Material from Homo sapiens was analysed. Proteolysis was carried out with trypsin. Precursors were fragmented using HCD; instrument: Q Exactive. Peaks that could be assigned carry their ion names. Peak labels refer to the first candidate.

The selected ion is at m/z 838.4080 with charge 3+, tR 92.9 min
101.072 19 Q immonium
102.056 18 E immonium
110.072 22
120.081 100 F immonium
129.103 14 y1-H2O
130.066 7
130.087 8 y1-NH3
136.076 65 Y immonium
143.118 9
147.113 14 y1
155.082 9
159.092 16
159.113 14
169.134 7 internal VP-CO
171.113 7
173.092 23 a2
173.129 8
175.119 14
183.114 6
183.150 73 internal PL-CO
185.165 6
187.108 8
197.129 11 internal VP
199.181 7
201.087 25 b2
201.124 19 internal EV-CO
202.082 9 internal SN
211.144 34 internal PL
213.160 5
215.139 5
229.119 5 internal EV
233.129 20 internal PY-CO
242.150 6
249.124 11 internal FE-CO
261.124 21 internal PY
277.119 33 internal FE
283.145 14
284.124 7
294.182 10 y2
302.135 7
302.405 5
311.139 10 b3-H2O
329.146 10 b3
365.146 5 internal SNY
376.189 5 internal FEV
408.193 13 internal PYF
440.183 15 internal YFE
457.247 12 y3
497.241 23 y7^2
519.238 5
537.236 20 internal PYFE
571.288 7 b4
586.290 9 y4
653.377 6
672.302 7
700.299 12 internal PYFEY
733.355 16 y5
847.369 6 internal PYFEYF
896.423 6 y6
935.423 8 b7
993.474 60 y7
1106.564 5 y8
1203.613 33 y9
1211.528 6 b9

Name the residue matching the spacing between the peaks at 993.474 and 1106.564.
Observed 113.090, residue mass 113.084, matched to leucine or isoleucine (L/I).

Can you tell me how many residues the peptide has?
Number of residues: 19.

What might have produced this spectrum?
{"AEQK(gg)SNYFEVPLPYFEYFK": "very high"}

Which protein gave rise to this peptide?
E3 ubiquitin-protein ligase DTX3L (DTX3L, Q8TDB6), residues 229 to 247.

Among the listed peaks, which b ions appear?
b2, b3, b4, b7 and b9.

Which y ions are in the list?
y1, y2, y3, y4, y5, y6, y7, y8 and y9.